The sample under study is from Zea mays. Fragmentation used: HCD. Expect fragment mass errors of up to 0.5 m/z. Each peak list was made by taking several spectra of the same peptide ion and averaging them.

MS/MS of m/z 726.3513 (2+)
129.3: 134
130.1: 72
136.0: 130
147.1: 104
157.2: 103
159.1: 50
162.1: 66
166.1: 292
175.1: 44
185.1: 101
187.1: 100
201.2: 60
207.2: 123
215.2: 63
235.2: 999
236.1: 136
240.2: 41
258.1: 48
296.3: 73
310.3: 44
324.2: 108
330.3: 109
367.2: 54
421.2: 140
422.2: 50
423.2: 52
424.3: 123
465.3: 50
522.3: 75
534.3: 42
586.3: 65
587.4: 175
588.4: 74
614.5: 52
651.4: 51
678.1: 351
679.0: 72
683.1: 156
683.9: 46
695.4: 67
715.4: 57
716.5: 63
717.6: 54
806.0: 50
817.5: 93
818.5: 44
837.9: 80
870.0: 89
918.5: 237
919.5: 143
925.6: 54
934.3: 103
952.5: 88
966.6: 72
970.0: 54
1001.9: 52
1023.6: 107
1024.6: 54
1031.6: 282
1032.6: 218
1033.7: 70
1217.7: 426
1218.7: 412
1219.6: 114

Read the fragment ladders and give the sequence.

From precursor m/z 726.3513 and charge 2+, the neutral mass comes to 1450.688 Da.

y ions read from the C-terminal end; the starting point is water plus a proton (19.018):
y1 147.1: +128.1 = K/Q
y2 310.3: +163.2 = Y
y3 367.2: +56.9 = G
y4 424.3: +57.1 = G
y5 587.4: +163.1 = Y
y6 716.5: +129.1 = E
y7 817.5: +101.0 = T
y8 918.5: +101.0 = T
y9 1031.6: +113.1 = L/I
y10 1217.7: +186.1 = W
MH+ - last y ion: 234.0 = an unread stretch

We read the b series from the N-terminus, starting from a proton (1.007):
b? 235.2: +234.2 = an unread stretch
b? 421.2: +186.0 = W
b? 534.3: +113.1 = L/I

Putting the steps together: {234.2}WLTTEYGGY(K/Q). This is not a full sequence. L stands for leucine or isoleucine, which have the same mass.

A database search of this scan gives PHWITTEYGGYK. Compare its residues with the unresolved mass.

234.2: PH, 234.112 by calculation
Peptide mass: 1450.688 Da (calculated).

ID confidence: confident, 99%
Assignments: 136.0 (immonium Y), 147.1 (y1), 159.1 (immonium W), 207.2 (a2), 235.2 (b2), 310.3 (y2), 367.2 (y3), 421.2 (b3), 422.2 (b3 isotope), 424.3 (y4), 534.3 (b4), 587.4 (y5), 588.4 (y5 isotope), 678.1 (y11²⁺), 716.5 (y6), 817.5 (y7), 818.5 (y7 isotope), 918.5 (y8), 919.5 (y8 isotope), 1031.6 (y9), 1032.6 (y9 isotope), 1217.7 (y10), 1218.7 (y10 isotope)